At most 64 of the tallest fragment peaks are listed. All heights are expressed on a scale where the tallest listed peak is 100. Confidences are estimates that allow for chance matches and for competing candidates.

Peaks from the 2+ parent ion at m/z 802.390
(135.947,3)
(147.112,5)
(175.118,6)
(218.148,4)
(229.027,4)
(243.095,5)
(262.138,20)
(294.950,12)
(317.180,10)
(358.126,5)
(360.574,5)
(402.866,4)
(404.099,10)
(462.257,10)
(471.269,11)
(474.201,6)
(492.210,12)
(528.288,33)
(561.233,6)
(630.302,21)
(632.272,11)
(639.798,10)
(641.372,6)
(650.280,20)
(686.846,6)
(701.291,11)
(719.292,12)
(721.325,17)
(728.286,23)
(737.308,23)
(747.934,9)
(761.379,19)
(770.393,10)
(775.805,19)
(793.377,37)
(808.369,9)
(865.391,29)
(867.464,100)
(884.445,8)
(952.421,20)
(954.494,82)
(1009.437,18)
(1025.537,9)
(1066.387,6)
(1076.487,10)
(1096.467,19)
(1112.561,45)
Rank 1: SSGLM[Oxidation]SASPELGPAQR - 99%
PTMs: oxidation on M5; Elemental formula: C65H110N20O25S; Taxon: Homo sapiens; Measured neutral mass: 1602.765 Da
Explained peaks:
(135.947,3) (unassigned)
(147.112,5) (unassigned)
(175.118,6) (y(1)+)
(218.148,4) (unassigned)
(229.027,4) (unassigned)
(243.095,5) (unassigned)
(262.138,20) (unassigned)
(294.950,12) (unassigned)
(317.180,10) (unassigned)
(358.126,5) (unassigned)
(360.574,5) (unassigned)
(402.866,4) (unassigned)
(404.099,10) (unassigned)
(462.257,10) (unassigned)
(471.269,11) (y(4)+)
(474.201,6) (b(5)-H2O+)
(492.210,12) (b(5)+)
(528.288,33) (y(5)+)
(561.233,6) (b(6)-H2O+)
(630.302,21) (y(12)++)
(632.272,11) (b(7)-H2O+)
(639.798,10) (unassigned)
(641.372,6) (y(6)+)
(650.280,20) (b(7)+)
(686.846,6) (y(13)++)
(701.291,11) (unassigned)
(719.292,12) (b(8)-H2O+)
(721.325,17) (unassigned)
(728.286,23) (unassigned)
(737.308,23) (b(8)+)
(747.934,9) (unassigned)
(761.379,19) (unassigned)
(770.393,10) (parent-CH4SO++)
(775.805,19) (unassigned)
(793.377,37) (parent-H2O++)
(808.369,9) (unassigned)
(865.391,29) (unassigned)
(867.464,100) (y(8)+)
(884.445,8) (unassigned)
(952.421,20) (unassigned)
(954.494,82) (y(9)+)
(1009.437,18) (unassigned)
(1025.537,9) (y(10)+)
(1066.387,6) (unassigned)
(1076.487,10) (b(11)+)
(1096.467,19) (unassigned)
(1112.561,45) (y(11)+)

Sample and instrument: Taxonomy: Homo sapiens. Frag. method: HCD.